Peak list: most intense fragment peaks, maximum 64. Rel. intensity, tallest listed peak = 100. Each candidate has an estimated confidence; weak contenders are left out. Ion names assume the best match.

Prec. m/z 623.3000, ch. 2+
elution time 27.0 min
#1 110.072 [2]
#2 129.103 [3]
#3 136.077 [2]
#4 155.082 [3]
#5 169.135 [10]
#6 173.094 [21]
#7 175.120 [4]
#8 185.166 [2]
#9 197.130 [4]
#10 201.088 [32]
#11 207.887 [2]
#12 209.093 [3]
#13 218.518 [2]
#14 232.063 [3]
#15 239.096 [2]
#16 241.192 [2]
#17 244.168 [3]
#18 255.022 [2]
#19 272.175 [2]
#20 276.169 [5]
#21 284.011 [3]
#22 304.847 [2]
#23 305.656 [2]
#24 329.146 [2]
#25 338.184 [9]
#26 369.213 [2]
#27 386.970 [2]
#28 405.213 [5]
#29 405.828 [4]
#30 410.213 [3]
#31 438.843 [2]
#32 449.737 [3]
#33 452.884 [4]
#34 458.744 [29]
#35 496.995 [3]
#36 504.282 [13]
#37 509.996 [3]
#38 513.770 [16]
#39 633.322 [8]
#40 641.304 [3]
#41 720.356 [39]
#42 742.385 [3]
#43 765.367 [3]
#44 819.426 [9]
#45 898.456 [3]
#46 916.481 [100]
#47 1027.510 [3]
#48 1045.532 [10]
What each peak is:
mz,ion
175.12,y1 +R
276.17,y2 +T
405.21,y3 +E
504.28,y4 +V
633.32,y5 +E
720.36,y6 +S
819.43,y7 +V
410.21,y7(2+)
916.48,y8 +P
458.74,y8(2+)
1045.53,y9 +Q(deam)
201.09,b2 +AE
449.74,y8-H2O(2+)
1027.51,y9-H2O
173.09,a2
169.14,internal-PV-CO
197.13,internal-PV
Putative peptide: AEQ(deam)PVSEVETR
P(correct): 0.80
Also possible: AEQPVSEVETR selected as M+1 (prob. 0.10)
Deamidation and a 13C precursor both add about 1 Da.
Organism: Homo sapiens | Neutral mass: 1244.585 Da

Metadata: The sample under study is from Homo sapiens. Peptide fragmentation: HCD.